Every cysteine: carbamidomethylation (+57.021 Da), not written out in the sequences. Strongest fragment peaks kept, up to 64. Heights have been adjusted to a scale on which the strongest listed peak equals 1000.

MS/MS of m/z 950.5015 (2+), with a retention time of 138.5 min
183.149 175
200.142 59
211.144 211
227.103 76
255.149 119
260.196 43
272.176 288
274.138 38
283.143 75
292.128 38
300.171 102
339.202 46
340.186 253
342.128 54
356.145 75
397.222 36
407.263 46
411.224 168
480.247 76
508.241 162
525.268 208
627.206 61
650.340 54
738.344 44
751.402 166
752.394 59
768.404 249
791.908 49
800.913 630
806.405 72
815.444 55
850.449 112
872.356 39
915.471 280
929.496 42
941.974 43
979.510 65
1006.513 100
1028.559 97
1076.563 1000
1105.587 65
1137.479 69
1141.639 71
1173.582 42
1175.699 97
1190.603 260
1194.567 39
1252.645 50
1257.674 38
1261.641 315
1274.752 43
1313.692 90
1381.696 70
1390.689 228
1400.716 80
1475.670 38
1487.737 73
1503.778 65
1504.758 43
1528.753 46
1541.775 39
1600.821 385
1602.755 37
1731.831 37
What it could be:
1. WLPLEANPEVTNQ(deam)FLK: 0.60
2. WLPLEANPEVTN(deam)QFLK: 0.40
Localization is not certain.
Protein's organism: Homo sapiens
Peak labels for the first candidate:
internal LP-CO: 183.149
internal LP: 211.144
internal PE: 227.103
y2: 260.196
a2: 272.176
b2: 300.171
internal PLE: 340.186
b3: 397.222
y3: 407.263
internal PLEA: 411.224
internal PLEAN: 525.268
y6: 751.402
y13++: 752.394
y14-H2O++: 791.908
y14++: 800.913
precursor-NH3++: 941.974
y8: 979.510
y9: 1076.563
y10-NH3: 1173.582
y10: 1190.603
y11: 1261.641
y12: 1390.689
y13: 1503.778
y14: 1600.821

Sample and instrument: The sample analysed here came from Homo sapiens. Sample details: run type: fraction series; material: cell lysate tryptic digest; method: 2D SCX-RP UHPLC-MS/MS, long gradients; fraction: SCX 20 mM salt step. Proteins were cut into peptides with trypsin. The experiment used HCD for fragmentation.